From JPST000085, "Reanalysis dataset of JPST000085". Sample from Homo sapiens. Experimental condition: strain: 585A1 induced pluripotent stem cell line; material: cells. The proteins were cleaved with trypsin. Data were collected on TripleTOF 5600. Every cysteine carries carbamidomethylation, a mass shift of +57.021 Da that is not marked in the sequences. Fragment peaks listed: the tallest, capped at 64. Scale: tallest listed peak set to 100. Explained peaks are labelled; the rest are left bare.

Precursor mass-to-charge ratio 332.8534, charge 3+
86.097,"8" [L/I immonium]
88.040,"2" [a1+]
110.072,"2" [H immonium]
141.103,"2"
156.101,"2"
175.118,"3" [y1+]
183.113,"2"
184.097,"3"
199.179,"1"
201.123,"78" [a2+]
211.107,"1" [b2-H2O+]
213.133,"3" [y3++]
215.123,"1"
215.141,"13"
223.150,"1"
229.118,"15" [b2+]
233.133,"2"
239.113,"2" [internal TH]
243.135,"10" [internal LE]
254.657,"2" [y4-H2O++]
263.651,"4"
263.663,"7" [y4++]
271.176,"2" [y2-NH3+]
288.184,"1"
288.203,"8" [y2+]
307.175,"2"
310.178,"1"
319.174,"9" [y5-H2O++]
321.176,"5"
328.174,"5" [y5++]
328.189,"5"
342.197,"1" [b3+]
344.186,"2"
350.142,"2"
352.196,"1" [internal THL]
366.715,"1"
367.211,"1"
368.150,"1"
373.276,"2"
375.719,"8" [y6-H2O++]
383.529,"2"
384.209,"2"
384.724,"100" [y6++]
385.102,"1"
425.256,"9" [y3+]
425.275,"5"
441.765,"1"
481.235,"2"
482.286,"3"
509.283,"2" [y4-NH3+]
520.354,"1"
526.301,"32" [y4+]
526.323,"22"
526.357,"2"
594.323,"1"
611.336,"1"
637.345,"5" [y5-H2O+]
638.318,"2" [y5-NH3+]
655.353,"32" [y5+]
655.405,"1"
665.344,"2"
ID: DILETHLR (very strong)
Molecular formula: C43H73N13O14; Monoisotopic mass: 995.5400 Da; Precursor mass error: -1.6 ppm; Bond coverage: 6 of 7; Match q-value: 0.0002; Protein match: DNA-dependent protein kinase catalytic subunit (PRKDC, P78527); Location: 1413-1420; Protein's organism: Homo sapiens; Measured neutral mass: 995.538 Da